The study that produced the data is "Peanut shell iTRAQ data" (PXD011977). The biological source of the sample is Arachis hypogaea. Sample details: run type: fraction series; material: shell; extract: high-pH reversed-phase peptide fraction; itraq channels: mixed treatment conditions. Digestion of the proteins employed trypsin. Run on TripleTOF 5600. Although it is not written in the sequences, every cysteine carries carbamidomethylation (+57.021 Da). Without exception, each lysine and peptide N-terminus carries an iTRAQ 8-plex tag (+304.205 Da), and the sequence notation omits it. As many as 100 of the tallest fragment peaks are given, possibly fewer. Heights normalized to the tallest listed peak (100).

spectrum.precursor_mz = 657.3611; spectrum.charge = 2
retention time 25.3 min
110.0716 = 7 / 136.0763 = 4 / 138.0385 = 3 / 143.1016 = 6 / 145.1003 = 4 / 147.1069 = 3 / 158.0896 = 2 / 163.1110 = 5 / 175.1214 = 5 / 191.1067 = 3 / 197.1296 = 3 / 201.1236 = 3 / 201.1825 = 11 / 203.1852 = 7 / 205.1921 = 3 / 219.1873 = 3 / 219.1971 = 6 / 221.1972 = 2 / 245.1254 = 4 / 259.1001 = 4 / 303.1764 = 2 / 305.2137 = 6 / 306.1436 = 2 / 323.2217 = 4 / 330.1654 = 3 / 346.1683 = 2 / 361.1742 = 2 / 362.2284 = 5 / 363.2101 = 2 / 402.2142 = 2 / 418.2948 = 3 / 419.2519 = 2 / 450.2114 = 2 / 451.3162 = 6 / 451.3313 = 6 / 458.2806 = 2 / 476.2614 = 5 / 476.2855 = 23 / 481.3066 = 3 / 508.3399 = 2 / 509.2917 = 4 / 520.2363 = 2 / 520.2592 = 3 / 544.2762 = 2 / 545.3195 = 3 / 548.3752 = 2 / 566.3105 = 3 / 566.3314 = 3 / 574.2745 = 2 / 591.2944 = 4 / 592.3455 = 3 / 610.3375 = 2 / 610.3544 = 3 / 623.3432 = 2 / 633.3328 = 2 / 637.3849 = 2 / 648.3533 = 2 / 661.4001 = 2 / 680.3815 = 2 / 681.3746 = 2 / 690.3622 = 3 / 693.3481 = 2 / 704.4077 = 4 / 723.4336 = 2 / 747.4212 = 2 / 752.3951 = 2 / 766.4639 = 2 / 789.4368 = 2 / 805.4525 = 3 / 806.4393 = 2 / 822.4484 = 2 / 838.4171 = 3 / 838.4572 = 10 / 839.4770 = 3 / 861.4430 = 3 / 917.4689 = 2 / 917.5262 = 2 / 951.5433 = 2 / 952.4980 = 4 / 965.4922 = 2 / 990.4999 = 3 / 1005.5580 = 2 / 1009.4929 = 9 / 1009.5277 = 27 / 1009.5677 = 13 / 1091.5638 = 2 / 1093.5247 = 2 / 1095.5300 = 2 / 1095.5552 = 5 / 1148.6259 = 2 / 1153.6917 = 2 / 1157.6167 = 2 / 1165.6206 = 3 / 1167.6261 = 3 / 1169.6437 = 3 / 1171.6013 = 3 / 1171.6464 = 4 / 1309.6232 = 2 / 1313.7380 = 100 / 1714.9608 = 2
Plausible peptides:
- GFTLDLTSR (confident, 99%)
PTMs: only the fixed ones | Molecular formula: C51[13C]7H96N15[15N]O18 | Error: -16.5 ppm | Share of listed intensity explained: 40% | Bonds covered: 7 of 8 | Precursor neutral mass: 1312.708 Da
Ions assigned:
y1-17: 158.0896
y1: 175.1214
y2-17: 245.1254
cleaved tag: 305.2137
y3-17: 346.1683
b1: 362.2284
y4-18: 458.2806
y4: 476.2855
a2: 481.3066
y5-17: 574.2745
b3-18: 592.3455
b3: 610.3544
y6: 704.4077
b4: 723.4336
y7: 805.4525
b5: 838.4572
b6: 951.5433
y8: 952.4980
parent: 1313.7380